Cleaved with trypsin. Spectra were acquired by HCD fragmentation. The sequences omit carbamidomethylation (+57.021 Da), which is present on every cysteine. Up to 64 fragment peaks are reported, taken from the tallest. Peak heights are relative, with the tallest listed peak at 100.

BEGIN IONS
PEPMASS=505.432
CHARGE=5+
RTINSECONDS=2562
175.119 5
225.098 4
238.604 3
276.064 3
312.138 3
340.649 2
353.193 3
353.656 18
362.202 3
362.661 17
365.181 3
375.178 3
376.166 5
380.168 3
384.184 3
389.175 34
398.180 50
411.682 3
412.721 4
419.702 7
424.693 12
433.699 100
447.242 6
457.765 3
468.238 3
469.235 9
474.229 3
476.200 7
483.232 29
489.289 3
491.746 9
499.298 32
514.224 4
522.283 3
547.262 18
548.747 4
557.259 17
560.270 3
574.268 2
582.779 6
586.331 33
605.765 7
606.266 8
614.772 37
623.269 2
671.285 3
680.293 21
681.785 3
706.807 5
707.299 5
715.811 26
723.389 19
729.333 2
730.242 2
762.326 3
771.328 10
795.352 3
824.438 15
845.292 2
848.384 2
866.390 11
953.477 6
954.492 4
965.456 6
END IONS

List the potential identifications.
HSGGHFTAAVQAMDCETHSPQVR
Match probability: 99%

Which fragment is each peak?
175.119 -> y1+ +R; 499.298 -> y4+ +PQV; 586.331 -> y5+ +S; 723.389 -> y6+ +H; 362.202 -> y6++; 824.438 -> y7+ +T; 412.721 -> y7++; 953.477 -> y8+ +E; 557.259 -> y9++ +C; 614.772 -> y10++ +D; 680.293 -> y11++ +M; 715.811 -> y12++ +A; 225.098 -> b2+ +HS; 476.200 -> b5+ +GGH; 238.604 -> b5++; 623.269 -> b6+ +F; 312.138 -> b6++; 362.661 -> b7++ +T; 795.352 -> b8+ +A; 398.180 -> b8++; 866.390 -> b9+ +A; 433.699 -> b9++; 965.456 -> b10+ +V; 483.232 -> b10++; 547.262 -> b11++ +Q; 365.181 -> b11+++; 582.779 -> b12++ +A; 353.193 -> y6-H2O++; 468.238 -> y8-H2O++; 548.747 -> y9-NH3++; 605.765 -> y10-H2O++; 671.285 -> y11-H2O++; 706.807 -> y12-H2O++; 707.299 -> y12-NH3++; 771.328 -> y13-NH3++; 353.656 -> b7-H2O++; 389.175 -> b8-H2O++; 848.384 -> b9-H2O+; 424.693 -> b9-H2O++; 474.229 -> b10-H2O++; 574.268 -> b12-NH3++; 276.064 -> int. DC; 606.266 -> y10-H2O++ 13C